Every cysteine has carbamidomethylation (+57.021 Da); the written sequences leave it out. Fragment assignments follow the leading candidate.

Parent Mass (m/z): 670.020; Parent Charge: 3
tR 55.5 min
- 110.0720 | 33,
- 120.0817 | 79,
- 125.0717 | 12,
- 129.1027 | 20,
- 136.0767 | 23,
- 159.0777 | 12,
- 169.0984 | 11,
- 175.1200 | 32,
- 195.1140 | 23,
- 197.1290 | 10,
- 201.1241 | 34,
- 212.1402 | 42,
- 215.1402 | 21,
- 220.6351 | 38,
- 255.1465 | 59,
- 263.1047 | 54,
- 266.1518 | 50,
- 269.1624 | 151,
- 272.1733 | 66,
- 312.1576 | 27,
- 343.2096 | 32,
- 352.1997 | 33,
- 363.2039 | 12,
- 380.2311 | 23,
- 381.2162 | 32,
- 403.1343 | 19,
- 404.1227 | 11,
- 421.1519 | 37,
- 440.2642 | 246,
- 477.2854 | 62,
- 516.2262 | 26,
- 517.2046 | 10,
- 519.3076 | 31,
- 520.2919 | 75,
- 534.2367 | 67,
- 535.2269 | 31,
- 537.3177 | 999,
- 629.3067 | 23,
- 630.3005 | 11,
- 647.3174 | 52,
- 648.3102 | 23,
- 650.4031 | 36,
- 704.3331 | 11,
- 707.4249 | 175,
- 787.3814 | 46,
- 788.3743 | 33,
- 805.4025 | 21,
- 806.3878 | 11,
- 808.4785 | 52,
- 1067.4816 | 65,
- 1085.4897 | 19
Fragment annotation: 175.1200 [y1], 272.1733 [y2], 343.2096 [y3], 440.2642 [y4], 220.6351 [y4^2], 537.3177 [y5], 269.1624 [y5^2], 650.4031 [y6], 707.4249 [y7], 808.4785 [y8], 255.1465 [y2-17], 520.2919 [y5-17], 159.0777 [internal TG], 169.0984 [internal PA], 195.1140 [internal PP], 197.1290 [internal LT-18], 215.1402 [internal LT], 263.1047 [internal FD], 266.1518 [internal PPA], 363.2039 [internal PPAP], 120.0817 [immonium F]
Best hit: [+42.0106]-DNNLLGRFDLTGIPPAPR - probable
Mods: acetylation on the N-terminus; Monoisotopic mass: 2007.0538 Da; Explained intensity: 72%; Bond coverage: 8 of 17; Protein match: Heat shock 70 kDa protein 1-like (HSPA1L, P34931); Protein positions: 454-471; Taxon: Homo sapiens; Precursor neutral mass: 2007.038 Da

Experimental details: organism=Homo sapiens. Protease: trypsin. Fragmentation | HCD.